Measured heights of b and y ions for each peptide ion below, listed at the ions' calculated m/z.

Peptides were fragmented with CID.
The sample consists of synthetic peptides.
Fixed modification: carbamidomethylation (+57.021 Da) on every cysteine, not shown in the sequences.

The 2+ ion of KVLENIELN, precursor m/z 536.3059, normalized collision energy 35
228.171,6 = b2 / 246.145,24 = y2 / 341.255,13 = b3 / 375.187,21 = y3 / 413.737,6 = b7++ / 470.297,50 = b4
488.271,13 = y4 / 584.340,12 = b5 / 602.314,13 = y5 / 697.424,43 = b6 / 731.357,16 = y6 / 826.467,67 = b7
844.441,15 = y7 / 939.551,100 = b8 / 943.509,10 = y8

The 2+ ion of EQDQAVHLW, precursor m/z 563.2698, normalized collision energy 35
205.097,9 = y1 / 258.108,3 = b2 / 318.181,4 = y2 / 373.135,2 = b3 / 377.206,2 = y6++ / 434.719,1 = y7++
455.240,44 = y3 / 461.225,4 = b8++ / 498.749,2 = y8++ / 501.194,1 = b4 / 554.309,100 = y4 / 625.346,23 = y5
671.299,3 = b6 / 753.404,2 = y6 / 868.431,7 = y7 / 921.442,8 = b8

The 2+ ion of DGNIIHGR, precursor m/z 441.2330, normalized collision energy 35
173.056,3 = b2 / 175.119,4 = y1 / 232.140,19 = y2 / 241.645,2 = y4++ / 287.099,23 = b3 / 298.187,4 = y5++
354.177,5 = b7++ / 355.209,20 = y6++ / 369.199,57 = y3 / 383.720,59 = y7++ / 400.183,22 = b4 / 482.283,100 = y4
513.267,6 = b5 / 595.367,15 = y5 / 650.326,17 = b6 / 707.347,2 = b7 / 709.410,3 = y6

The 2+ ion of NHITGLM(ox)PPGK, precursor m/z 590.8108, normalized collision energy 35
252.109,44 = b2 / 301.187,2 = y3 / 329.683,4 = y6++ / 365.193,47 = b3 / 398.240,32 = y4 / 466.241,13 = b4
523.262,3 = b5 / 533.789,14 = y10++ / 545.275,9 = y5 / 636.346,7 = b6 / 658.359,5 = y6 / 715.381,27 = y7
783.382,27 = b7 / 816.428,100 = y8 / 929.512,57 = y9 / 1034.509,1 = b10

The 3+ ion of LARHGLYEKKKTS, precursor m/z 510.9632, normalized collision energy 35
171.118,2 = b3++ / 185.128,2 = b2 / 207.098,5 = y2 / 239.648,4 = b4++ / 268.159,8 = b5++ / 296.195,9 = y5++
324.701,29 = b6++ / 335.193,6 = y3 / 341.230,4 = b3 / 360.716,3 = y6++ / 406.232,24 = b7++ / 442.248,100 = y7++
463.287,12 = y4 / 470.754,22 = b8++ / 478.288,41 = b4 / 498.790,47 = y8++ / 527.301,7 = y9++ / 534.801,11 = b9++
535.310,25 = b5 / 591.382,19 = y5 / 595.830,6 = y10++ / 598.849,28 = b10++ / 648.394,31 = b6 / 662.896,41 = b11++
673.881,10 = y11++ / 709.399,10 = y12++ / 713.420,12 = b12++ / 720.425,12 = y6 / 811.457,7 = b7 / 883.488,12 = y7
940.500,12 = b8 / 1068.595,6 = b9

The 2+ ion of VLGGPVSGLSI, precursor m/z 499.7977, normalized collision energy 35
213.160,7 = b2 / 219.134,48 = y2 / 270.181,4 = b3 / 327.203,7 = b4 / 332.218,2 = y3 / 389.239,24 = y4
424.255,5 = b5 / 476.271,100 = y5 / 523.324,98 = b6 / 575.340,3 = y6 / 610.356,31 = b7 / 667.377,5 = b8
672.393,8 = y7 / 729.414,6 = y8 / 780.461,88 = b9 / 786.436,11 = y9 / 867.493,50 = b10

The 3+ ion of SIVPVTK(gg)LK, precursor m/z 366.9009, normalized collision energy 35
201.123,16 = b2 / 260.197,4 = y2 / 300.192,7 = b3 / 302.195,3 = y4++ / 351.729,1 = y5++ / 397.245,3 = b4
400.255,22 = y6++ / 449.790,100 = y7++ / 496.313,2 = b5 / 502.335,3 = y3 / 603.382,4 = y4

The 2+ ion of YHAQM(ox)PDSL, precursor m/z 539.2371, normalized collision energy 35
219.134,9 = y2 / 301.130,7 = b2 / 372.167,4 = b3 / 430.174,9 = b7++ / 431.214,70 = y4 / 473.690,79 = b8++
500.225,13 = b4 / 578.249,9 = y5 / 647.261,100 = b5 / 706.308,2 = y6 / 744.313,1 = b6 / 777.345,4 = y7
859.340,21 = b7 / 946.372,9 = b8

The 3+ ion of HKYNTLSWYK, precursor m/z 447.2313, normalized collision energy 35
147.113,4 = y1 / 215.116,2 = b3++ / 248.631,2 = y3++ / 266.161,2 = b2 / 272.137,3 = b4++ / 292.147,7 = y4++
310.176,7 = y2 / 322.661,3 = b5++ / 348.689,12 = y5++ / 379.203,14 = b6++ / 399.213,1 = y6++ / 422.719,1 = b7++
429.224,9 = b3 / 496.255,10 = y3 / 515.759,2 = b8++ / 543.267,8 = b4 / 583.287,100 = y4 / 597.291,6 = b9++
601.814,5 = y9++ / 644.315,3 = b5 / 696.372,16 = y5 / 757.399,1 = b6 / 797.419,3 = y6

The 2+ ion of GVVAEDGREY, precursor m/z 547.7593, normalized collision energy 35
182.081,20 = y1 / 256.166,25 = b3 / 311.124,6 = y2 / 320.140,1 = y5++ / 327.203,18 = b4 / 384.662,3 = y6++
392.701,2 = b8++ / 420.180,4 = y7++ / 456.245,27 = b5 / 457.222,61 = b9++ / 467.225,14 = y3 / 469.714,100 = y8++
519.249,1 = y9++ / 524.246,25 = y4 / 571.272,13 = b6 / 628.294,6 = b7 / 639.273,57 = y5 / 768.316,58 = y6
784.395,21 = b8 / 839.353,73 = y7 / 913.437,27 = b9 / 938.421,18 = y8